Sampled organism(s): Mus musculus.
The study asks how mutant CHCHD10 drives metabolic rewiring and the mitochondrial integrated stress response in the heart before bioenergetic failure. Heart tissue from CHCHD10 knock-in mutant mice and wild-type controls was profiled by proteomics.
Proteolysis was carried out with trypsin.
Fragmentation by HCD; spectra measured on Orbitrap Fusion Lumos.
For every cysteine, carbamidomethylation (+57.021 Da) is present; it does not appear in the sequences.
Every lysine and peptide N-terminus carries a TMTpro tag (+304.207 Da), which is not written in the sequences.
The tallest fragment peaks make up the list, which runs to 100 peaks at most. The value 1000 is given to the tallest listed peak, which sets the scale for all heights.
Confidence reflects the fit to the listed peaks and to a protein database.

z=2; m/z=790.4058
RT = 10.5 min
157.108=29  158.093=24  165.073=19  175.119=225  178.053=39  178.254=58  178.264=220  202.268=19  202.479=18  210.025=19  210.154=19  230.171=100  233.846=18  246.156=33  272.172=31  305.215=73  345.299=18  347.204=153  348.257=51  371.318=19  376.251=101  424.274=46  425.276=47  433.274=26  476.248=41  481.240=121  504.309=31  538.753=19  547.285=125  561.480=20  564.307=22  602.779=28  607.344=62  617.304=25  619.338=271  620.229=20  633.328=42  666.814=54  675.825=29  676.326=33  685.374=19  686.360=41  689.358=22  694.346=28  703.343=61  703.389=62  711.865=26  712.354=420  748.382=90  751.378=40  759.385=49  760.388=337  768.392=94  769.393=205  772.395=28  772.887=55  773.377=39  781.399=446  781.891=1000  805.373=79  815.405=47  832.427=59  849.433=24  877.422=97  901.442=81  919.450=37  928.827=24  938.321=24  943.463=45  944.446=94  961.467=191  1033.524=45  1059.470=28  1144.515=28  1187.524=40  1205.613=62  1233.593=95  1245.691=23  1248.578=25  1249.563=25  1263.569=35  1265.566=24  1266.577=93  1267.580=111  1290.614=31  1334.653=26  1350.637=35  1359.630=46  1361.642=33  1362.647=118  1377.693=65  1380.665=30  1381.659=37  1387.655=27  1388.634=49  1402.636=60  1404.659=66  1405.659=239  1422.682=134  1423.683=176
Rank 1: AGADEERAETAR
Probability: 0.99
Modifications: only the fixed ones
Molecular formula: C57[13C]7H107N19[15N]2O25
Monoisotopic mass: 1578.7923 Da
Precursor error: +3.0 ppm
Intensity explained: 50%
Bonds covered: 11 of 11
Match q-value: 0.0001
Species: Mus musculus
Residues whose order the peaks leave open: none
Labelled peaks: prec-NH3++ 781.891; prec-H2O++ 781.399; b4 619.338; y1 175.119; y8 961.467; y3 347.204; y5 547.285; y8++ 481.240; b1 376.251; b6 877.422; b9 1233.593; y8-NH3 944.446; b5 748.382; whole tag 305.215; y6 703.389; a9 1205.613; b11++ 703.343; y7 832.427; a1 348.257; y7-NH3 815.405; b7 1033.524; y8-H2O 943.463; y4 476.248; y6-NH3 686.360; y11-NH3 1187.524; y2 246.156; b3 504.309; y1-H2O 157.108; b11-H2O++ 694.346; y11++ 602.779; y9-NH3 1059.470; b10 1334.653; b2 433.274; b9++ 617.304; y1-NH3 158.093; a6 849.433; y9++ 538.753; y6-H2O 685.374